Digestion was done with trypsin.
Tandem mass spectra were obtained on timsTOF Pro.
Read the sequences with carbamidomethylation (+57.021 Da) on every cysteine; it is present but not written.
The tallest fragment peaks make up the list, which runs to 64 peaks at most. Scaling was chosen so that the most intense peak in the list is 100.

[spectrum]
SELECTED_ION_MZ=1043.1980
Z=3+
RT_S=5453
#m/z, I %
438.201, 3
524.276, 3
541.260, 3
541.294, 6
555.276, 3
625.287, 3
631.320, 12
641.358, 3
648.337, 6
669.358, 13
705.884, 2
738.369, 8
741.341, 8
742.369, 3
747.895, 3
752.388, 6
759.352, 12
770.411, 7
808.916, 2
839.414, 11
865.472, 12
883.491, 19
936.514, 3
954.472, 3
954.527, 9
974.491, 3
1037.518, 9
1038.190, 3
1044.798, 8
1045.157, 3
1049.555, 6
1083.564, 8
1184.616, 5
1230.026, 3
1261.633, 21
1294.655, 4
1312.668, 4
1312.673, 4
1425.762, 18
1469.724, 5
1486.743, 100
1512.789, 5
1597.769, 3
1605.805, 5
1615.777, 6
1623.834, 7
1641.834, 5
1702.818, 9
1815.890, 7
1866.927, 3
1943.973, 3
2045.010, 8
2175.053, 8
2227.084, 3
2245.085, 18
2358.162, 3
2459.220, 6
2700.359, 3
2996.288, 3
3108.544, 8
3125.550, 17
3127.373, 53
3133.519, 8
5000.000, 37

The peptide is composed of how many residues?
Residue count: 28.

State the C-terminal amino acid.
Lysine (K)

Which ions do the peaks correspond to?
625.29 (y5); 738.37 (y6 +L); 839.41 (y7 +T); 1049.56 (y9 +PI); 1261.63 (y11 +PD); 631.32 (y11++); 1486.74 (y13 +PQ); 1615.78 (y14 +E); 1702.82 (y15 +S); 1815.89 (y16 +L); 1943.97 (y17 +Q); 2045.01 (y18 +T); 2245.09 (y20 +AE); 2358.16 (y21 +I); 2459.22 (y22 +T); 2700.36 (y24 +LQ); 541.29 (b5); 669.36 (b6 +Q); 770.41 (b7 +T); 883.49 (b8 +I); 954.53 (b9 +A); 1083.56 (b10 +E); 1184.62 (b11 +T); 1312.67 (b12 +Q); 1425.76 (b13 +L); 1512.79 (b14 +S); 1641.83 (b15 +E); 1866.93 (b17 +PQ); 1469.72 (y13-NH3); 1597.77 (y14-H2O); 2227.08 (y20-H2O); 524.28 (b5-NH3); 752.39 (b7-H2O); 865.47 (b8-H2O); 936.51 (b9-H2O); 1294.66 (b12-H2O); 1623.83 (b15-H2O); 641.36 (a6); 1037.52 (parent-NH3+++); 438.20 (int(PQPD)); 648.34 (int(PQPDPI))

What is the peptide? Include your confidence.
1. IENALQTIAETQLSEPQPDPITLDEFSK - very high

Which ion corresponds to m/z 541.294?
Assignment for m/z 541.294: b5, i.e. the first 5 residues (IENAL), charge 1+.

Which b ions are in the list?
b5, b6, b7, b8, b9, b10, b11, b12, b13, b14, b15 and b17.

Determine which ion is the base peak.
The ion y13 gives the peak at m/z 1486.743; it corresponds to the last 13 residues (PQPDPITLDEFSK), charge 1+.

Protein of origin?
AAA+ ATPase domain-containing protein (EDS130_LOCUS8074, A0A813XL64, Adineta ricciae), residues 859 to 886 (shared; other genes: 5).